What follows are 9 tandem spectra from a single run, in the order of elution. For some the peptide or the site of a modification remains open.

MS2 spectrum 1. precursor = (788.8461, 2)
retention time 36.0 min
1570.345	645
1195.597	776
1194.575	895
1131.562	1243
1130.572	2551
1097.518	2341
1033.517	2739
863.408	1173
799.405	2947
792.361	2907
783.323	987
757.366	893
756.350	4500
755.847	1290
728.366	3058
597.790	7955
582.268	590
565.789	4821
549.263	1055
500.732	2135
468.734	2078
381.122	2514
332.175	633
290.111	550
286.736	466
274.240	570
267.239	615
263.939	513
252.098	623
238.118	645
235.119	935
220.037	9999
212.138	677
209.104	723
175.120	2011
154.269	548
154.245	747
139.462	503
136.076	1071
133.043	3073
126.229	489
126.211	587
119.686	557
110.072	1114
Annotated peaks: y1 +R (175.120) | y8 (792.361) | y9 +A (863.408) | y10 2+ +H (500.732) | y11 +P (1097.518) | y11 2+ (549.263) | y12 +P (1194.575) | y12 2+ (597.790) | b3 +YGC(cam) (381.122) | b7 (783.323) | y8-CH4SO (728.366) | y9-CH4SO (799.405) | y10-CH4SO 2+ (468.734) | y11-CH4SO (1033.517) | y12-CH4SO (1130.572) | y12-CH4SO 2+ (565.789) | p-CH4SO 2+ (755.847) | int PPH (332.175) | Imm-H (110.072) | Imm-C(cam) (133.043) | Imm-Y (136.076) | p-CH4SO 2+ isotope (756.350)
First choice: YGC(cam)PPHAGGGIGM(ox)ER isolated at M+2 [90%]
Modifications: carbamidomethylation on C3 and oxidation on M13
Calculated mass: 1573.6766 Da
Explained intensity: 69%

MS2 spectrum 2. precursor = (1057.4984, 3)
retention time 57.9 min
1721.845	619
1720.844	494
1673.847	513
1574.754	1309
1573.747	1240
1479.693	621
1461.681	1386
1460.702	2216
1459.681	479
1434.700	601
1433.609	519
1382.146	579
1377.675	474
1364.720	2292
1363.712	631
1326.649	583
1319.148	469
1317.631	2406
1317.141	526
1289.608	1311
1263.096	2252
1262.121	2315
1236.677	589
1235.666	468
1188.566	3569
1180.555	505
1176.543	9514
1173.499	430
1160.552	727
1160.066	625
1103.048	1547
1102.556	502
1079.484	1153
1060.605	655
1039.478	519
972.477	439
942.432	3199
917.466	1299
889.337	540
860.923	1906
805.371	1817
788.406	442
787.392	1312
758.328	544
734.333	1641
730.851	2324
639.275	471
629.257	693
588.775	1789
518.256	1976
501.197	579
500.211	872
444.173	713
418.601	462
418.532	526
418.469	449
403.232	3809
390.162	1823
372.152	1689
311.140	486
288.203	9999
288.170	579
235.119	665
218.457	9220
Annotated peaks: y2 +LR (288.203) | y3 +D (403.232) | y4 +D (518.256) | y6 +SE (734.333) | y7 +A (805.371) | y8 +H (942.432) | y9 +H (1079.484) | y10 +P (1176.543) | y10 2+ (588.775) | y11 +I (1289.608) | y13 +GN (1460.702) | y13 2+ (730.851) | y14 2+ +L (787.392) | y15 +F (1720.844) | y15 2+ (860.923) | y16 2+ +L (917.466) | y19 2+ +NQQ (1102.556) | y20 2+ +D (1160.066) | y21 2+ +G (1188.566) | y22 2+ +F (1262.121) | b4 (390.162) | y17-H2O 2+ (972.477) | y23-H2O 2+ (1317.141) | y23-NH3 2+ (1317.631) | b4-H2O (372.152) | b5-H2O (500.211) | b5-NH3 (501.197) | b6-NH3 (629.257) | int PH (235.119) | y19 2+ isotope (1103.048) | y15 isotope (1721.845)
First choice: SSNTQQFGDNQQLFLGNIPHHASEDDLR isolated at M+2 [98%]
Modifications: none
Calculated mass: 3167.4657 Da
Explained intensity: 67%

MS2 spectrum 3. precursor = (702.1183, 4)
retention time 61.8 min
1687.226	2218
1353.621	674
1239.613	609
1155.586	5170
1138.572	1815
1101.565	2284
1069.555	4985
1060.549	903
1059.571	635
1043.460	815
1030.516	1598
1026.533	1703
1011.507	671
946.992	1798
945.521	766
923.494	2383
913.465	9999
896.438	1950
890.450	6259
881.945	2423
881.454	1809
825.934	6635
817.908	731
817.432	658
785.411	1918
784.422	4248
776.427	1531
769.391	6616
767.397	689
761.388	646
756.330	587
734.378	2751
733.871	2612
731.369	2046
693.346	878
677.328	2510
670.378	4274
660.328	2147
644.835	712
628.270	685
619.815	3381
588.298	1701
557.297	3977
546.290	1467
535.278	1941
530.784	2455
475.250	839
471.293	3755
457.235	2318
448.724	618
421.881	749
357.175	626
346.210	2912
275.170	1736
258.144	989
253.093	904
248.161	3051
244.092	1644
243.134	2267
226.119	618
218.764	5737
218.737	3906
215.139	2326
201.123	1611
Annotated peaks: y2 +QK (275.170) | y3 +A (346.210) | y4 +E (475.250) | y5 +A (546.290) | y6 +N (660.328) | y7 +A (731.369) | y9 +NK(cam) (1030.516) | y10 +A (1101.565) | y11 2+ +H (619.815) | y12 2+ +D (677.328) | y13 2+ +L (733.871) | y14 2+ +A (769.391) | y15 2+ +I (825.934) | y16 2+ +E (890.450) | y17 2+ +L (946.992) | y18 2+ +E (1011.507) | b5 (557.297) | b6 +I (670.378) | b7 +N (784.422) | b8 +E (913.465) | b8 2+ (457.235) | b9 +L (1026.533) | b10 +E (1155.586) | y2-NH3 (258.144) | y15-NH3 2+ (817.432) | y16-H2O 2+ (881.454) | y16-NH3 2+ (881.945) | b7-NH3 (767.397) | b8-NH3 (896.438) | b8-NH3 2+ (448.724) | b10-NH3 (1138.572) | int LE-CO (215.139) | int LE (243.134) | int NE (244.092) | int DH (253.093) | int INE (357.175) | y13 2+ isotope (734.378)
First choice: KLEADINELEIALDHANK(cam)ANAEAQK [70%]

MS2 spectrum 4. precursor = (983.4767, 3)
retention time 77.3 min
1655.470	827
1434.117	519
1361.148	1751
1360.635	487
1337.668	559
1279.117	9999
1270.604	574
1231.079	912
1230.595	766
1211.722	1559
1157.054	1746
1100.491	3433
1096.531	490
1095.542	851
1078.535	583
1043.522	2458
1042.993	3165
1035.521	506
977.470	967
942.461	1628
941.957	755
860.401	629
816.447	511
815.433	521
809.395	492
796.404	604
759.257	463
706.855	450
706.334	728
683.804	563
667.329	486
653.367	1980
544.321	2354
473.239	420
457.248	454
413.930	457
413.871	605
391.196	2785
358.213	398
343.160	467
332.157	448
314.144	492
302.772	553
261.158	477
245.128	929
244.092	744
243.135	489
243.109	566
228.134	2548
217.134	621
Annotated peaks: y5 (544.321) | y7 +RD (815.433) | y15 2+ (796.404) | y17 2+ +YQ (941.957) | y18 2+ +A (977.470) | y19 2+ +M (1042.993) | y20 2+ +D (1100.491) | y21 2+ +I (1157.054) | y22 2+ +F (1230.595) | y23 2+ +P (1279.117) | y24 2+ +Y (1360.635) | b2 +NL (228.134) | b3 +Y (391.196) | y23-NH3 2+ (1270.604) | int PF-CO (217.134) | int PF (245.128) | int FI (261.158) | int PFI (358.213) | int PFID (473.239) | y17 2+ isotope (942.461) | y24 2+ isotope (1361.148)
First choice: NLYPFIDMAYQGFATGDIDRDAQAVR isolated at M+1 [90%]
Modifications: none
Calculated mass: 2946.3970 Da
Explained intensity: 64%

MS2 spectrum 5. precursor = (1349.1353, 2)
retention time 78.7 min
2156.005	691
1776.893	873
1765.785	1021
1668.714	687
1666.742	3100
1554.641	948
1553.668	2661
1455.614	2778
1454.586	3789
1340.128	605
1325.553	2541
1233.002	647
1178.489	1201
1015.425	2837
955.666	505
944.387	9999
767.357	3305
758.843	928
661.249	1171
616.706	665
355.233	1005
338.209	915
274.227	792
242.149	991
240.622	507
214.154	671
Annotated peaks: y5 (661.249) | y7 +PW (944.387) | y8 +A (1015.425) | y9 +Y (1178.489) | y10 +F (1325.553) | y11 +E (1454.586) | y12 +V (1553.668) | y13 +L (1666.742) | y14 +V (1765.785) | y17 +NEF (2156.005) | b2 +QL (242.149) | b3 +I (355.233) | b3-NH3 (338.209) | b7-NH3 (767.357) | a2 (214.154) | p-NH3 2+ (1340.128)
First choice: QLIADNEFVLVEFYAPWC(cam)GHC(cam)K isolated at M+1 [90%] or QLIADN(deam)EFVLVEFYAPWC(cam)GHC(cam)K [10%]
Deamidation and a 13C precursor both add about 1 Da.
Modifications: carbamidomethylation on C18 and carbamidomethylation on C21
Calculated mass: 2695.2563 Da
Explained intensity: 80%

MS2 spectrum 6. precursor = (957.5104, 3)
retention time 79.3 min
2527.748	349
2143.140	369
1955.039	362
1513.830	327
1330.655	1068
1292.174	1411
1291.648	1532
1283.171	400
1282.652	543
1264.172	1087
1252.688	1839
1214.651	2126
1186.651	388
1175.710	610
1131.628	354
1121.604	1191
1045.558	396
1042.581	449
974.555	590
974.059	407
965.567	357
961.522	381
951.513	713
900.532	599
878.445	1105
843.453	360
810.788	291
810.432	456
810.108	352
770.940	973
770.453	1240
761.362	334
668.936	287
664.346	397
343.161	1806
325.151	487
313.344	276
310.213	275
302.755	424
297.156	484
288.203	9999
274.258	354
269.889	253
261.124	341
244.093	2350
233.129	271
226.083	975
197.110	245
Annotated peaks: y2 +IR (288.203) | y12 2+ (770.453) | y14 2+ +FI (900.532) | y15 2+ +F (974.059) | y16 2+ +H (1042.581) | y18 2+ +GT (1121.604) | y20 2+ +GE (1214.651) | y21 2+ +V (1264.172) | b2 +EN (244.093) | b3 +V (343.161) | b12 (1330.655) | b22 2+ (1291.648) | b2-H2O (226.083) | b3-H2O (325.151) | b22-H2O 2+ (1282.652) | b22-NH3 2+ (1283.171) | p-NH3 3+ (951.513) | y15 2+ isotope (974.555)
First choice: ENVVGEGTHFFIPWVQRPIIFDIR isolated at M+1 [90%]
Modifications: none
Calculated mass: 2868.5075 Da
Explained intensity: 65%

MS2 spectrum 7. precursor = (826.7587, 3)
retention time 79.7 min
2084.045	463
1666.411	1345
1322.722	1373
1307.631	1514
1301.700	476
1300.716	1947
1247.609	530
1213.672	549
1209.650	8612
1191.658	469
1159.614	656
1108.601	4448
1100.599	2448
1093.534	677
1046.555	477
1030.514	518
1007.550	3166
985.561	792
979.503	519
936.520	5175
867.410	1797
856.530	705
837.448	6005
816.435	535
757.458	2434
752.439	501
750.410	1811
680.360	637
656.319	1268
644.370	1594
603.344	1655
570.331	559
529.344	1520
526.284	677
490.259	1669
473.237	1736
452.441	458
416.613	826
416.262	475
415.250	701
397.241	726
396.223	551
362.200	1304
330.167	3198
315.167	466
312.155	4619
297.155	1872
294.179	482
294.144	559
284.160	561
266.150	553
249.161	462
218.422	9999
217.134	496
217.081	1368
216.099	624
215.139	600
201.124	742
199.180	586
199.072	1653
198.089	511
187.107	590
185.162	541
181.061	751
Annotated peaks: y2 +FK (294.179) | y4 +YL (570.331) | y6 +M(ox)V (816.435) | y7 +Y (979.503) | y7 2+ (490.259) | y8 +N (1093.534) | y10 +DV (1307.631) | b3 +GAS (216.099) | b4 +V (315.167) | y6-CH4SO (752.439) | b3-H2O (198.089) | b4-H2O (297.155) | b5-H2O (396.223) | b8-H2O (680.360)
First choice: GASVVAVNDPFIDVNYM(ox)VYLFK isolated at M+1 [85%]
Modifications: oxidation on M17
Calculated mass: 2476.2348 Da
Explained intensity: 11%

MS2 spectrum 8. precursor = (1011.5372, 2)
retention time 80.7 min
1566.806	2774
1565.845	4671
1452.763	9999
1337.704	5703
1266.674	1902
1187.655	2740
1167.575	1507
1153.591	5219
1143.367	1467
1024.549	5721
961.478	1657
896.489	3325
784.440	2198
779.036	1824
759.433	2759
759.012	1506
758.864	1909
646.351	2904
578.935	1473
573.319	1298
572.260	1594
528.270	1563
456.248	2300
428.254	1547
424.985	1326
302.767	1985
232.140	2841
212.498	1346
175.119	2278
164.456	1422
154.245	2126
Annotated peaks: y1 +R (175.119) | y2 +G (232.140) | y6 (646.351) | y7 +L (759.433) | y8 +H (896.489) | y9 +Q (1024.549) | y10 +E (1153.591) | y11 +L (1266.674) | y12 +A (1337.704) | y13 +D (1452.763) | y14 +L (1565.845) | b5 (456.248)
First choice: APSSLLDALEQHLATLEGR isolated at M+1 [99%]
Modifications: none
Calculated mass: 2020.0589 Da
Explained intensity: 60%

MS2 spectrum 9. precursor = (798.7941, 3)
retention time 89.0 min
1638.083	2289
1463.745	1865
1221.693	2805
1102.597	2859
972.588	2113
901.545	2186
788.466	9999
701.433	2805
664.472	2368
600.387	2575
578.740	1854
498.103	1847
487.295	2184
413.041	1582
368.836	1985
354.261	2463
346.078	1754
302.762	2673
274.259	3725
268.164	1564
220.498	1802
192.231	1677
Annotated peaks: y4 (487.295) | y5 +L (600.387) | y6 +T (701.433) | y7 +S (788.466) | y8 +L (901.545) | y9 +A (972.588) | b6 (664.472) | b11 (1221.693)
First choice: KPLVIIAEDLEAEALSTLVVNR isolated at M+1 [90%]
Modifications: none
Calculated mass: 2392.3577 Da
Explained intensity: 47%

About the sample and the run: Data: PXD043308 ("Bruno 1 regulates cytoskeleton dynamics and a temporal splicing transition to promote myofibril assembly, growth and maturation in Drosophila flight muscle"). Organism of origin: Drosophila melanogaster. The study examines how the CELF family RNA-binding protein Bruno 1 (Bru1) controls myofibril assembly, growth and maturation and a developmental splicing transition in Drosophila indirect flight muscle. Whole-proteome label-free mass spectrometry compared control (w1118) and bru1 mutant (bru1M2) flight muscle at 72 h after puparium formation and in 1-day adults, with 4 biological replicates per genotype, alongside mRNA-Seq. The digestion used trypsin. Tandem mass spectra were obtained on Q Exactive HF by means of HCD fragmentation.